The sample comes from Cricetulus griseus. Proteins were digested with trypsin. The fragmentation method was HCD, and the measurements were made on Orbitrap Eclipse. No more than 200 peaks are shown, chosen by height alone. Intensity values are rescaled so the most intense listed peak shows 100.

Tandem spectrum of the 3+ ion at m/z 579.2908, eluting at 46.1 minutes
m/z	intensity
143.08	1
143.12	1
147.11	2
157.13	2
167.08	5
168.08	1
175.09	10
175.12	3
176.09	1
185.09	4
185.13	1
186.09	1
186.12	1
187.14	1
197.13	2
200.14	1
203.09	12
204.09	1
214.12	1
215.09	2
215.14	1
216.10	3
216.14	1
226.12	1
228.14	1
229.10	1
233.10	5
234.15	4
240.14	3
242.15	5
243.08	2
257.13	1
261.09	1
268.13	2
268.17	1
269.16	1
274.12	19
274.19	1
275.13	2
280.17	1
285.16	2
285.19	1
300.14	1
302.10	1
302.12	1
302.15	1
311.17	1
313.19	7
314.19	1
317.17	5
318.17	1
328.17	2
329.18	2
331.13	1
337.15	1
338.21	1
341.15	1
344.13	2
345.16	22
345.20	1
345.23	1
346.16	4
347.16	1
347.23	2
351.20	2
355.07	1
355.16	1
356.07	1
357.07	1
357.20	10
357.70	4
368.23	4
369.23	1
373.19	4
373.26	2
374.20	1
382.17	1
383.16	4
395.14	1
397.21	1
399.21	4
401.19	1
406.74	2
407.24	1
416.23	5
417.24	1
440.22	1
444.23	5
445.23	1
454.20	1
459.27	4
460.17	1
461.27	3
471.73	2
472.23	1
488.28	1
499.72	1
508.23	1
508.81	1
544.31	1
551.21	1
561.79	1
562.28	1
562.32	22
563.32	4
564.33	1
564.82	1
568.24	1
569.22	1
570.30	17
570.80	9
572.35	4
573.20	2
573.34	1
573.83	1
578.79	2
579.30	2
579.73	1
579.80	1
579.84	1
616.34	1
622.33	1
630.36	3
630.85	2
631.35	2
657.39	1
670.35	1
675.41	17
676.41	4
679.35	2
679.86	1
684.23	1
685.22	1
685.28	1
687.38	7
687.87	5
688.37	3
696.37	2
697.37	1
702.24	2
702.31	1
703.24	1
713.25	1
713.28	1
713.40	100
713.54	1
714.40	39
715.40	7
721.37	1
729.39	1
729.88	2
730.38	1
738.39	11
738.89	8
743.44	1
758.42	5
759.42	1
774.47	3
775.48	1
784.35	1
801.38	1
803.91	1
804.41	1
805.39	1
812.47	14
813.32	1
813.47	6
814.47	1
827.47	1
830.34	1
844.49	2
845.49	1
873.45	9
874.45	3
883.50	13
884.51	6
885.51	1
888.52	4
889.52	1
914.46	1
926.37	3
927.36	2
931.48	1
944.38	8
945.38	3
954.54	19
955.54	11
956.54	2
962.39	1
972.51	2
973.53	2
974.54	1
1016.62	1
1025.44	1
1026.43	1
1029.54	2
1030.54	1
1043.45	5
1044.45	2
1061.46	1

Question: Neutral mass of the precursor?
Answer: Result 1734.851 Da; calc: (m/z − 1.00728) × 3.

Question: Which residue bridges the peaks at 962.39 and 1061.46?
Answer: They sit 99.07 apart, and that matches valine (V) (residue mass 99.07).

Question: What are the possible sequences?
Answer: EMTNDEKNVITNLSK, 0.99

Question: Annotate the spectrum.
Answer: 147.11 y1, 234.15 y2, 347.23 y3, 461.27 y4, 562.32 y5, 675.41 y6, 338.21 y6²⁺, 774.47 y7, 888.52 y8, 1016.62 y9, 508.81 y9²⁺, 573.34 y10²⁺, 630.85 y11²⁺, 687.87 y12²⁺, 738.39 y13²⁺, 803.91 y14²⁺, 261.09 b2, 962.39 b8, 1061.46 b9, 216.14 y2-H2O, 544.31 y5-H2O, 657.39 y6-H2O, 564.82 y10-NH3²⁺, 622.33 y11-NH3²⁺, 679.35 y12-NH3²⁺, 729.39 y13-H2O²⁺, 729.88 y13-NH3²⁺, 243.08 b2-H2O, 344.13 b3-H2O, 573.20 b5-H2O, 702.24 b6-H2O, 830.34 b7-H2O, 944.38 b8-H2O, 1043.45 b9-H2O, 233.10 a2, 311.17 int ITN-H2O, 329.18 int ITN, 331.13 int TND, 460.17 int TNDE, 563.32 y5 isotope, 564.33 y5 2nd isotope, 573.83 y10²⁺ isotope, 631.35 y11²⁺ isotope, 676.41 y6 isotope, 679.86 y12-NH3²⁺ isotope, 688.37 y12²⁺ isotope, 703.24 b6-H2O isotope, 730.38 y13-NH3²⁺ isotope, 738.89 y13²⁺ isotope, 775.48 y7 isotope, 804.41 y14²⁺ isotope, 889.52 y8 isotope, 945.38 b8-H2O isotope, 1044.45 b9-H2O isotope
Probably mixed in: AMAAVPQDVVR (2+), giving 175.12 y1, 203.09 b2, 274.12 b3, 274.19 y2, 345.16 b4, 373.26 y3, 444.23 b5, 488.28 y4, 616.34 y5, 713.40 y6, 812.47 y7, 883.50 y8, 954.54 y9